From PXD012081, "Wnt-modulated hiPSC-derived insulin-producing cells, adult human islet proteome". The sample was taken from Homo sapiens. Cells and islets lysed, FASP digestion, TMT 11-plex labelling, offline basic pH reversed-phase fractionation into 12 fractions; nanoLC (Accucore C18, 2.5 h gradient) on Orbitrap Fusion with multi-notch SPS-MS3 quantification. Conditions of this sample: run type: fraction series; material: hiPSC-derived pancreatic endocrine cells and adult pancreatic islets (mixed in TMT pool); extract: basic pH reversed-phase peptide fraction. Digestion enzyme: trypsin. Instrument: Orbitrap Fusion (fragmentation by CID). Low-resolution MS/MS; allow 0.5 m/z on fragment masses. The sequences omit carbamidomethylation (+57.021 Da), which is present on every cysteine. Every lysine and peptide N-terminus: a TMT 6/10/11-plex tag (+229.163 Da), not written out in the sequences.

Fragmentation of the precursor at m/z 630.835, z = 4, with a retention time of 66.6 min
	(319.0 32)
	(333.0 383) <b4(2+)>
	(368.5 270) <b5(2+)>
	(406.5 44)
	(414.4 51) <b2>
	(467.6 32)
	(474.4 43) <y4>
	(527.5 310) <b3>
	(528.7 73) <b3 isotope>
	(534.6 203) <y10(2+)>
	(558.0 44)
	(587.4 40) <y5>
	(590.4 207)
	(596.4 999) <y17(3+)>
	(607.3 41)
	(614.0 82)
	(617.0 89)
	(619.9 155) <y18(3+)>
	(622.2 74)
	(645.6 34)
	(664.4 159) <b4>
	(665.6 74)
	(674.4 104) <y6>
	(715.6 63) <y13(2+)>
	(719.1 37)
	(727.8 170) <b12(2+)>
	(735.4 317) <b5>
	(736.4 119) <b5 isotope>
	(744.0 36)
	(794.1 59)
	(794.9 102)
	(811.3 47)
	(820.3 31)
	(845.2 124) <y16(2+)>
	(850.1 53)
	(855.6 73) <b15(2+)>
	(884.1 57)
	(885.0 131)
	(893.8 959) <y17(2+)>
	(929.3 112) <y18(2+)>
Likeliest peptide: ALLHAPTGTCSDGQAHSISLVR
Probability correct: 99%
Formula: C104[13C]4H179N32[15N]O34S
Theoretical neutral mass: 2519.3117 Da
Bonds covered: 11 of 21
From protein: Laminin subunit alpha-1 (LAMA1, P25391)
Taxon: Homo sapiens
Stretches of unproven order: A1-L2, T7-T9, C10-D12, G13-A15, S19-R22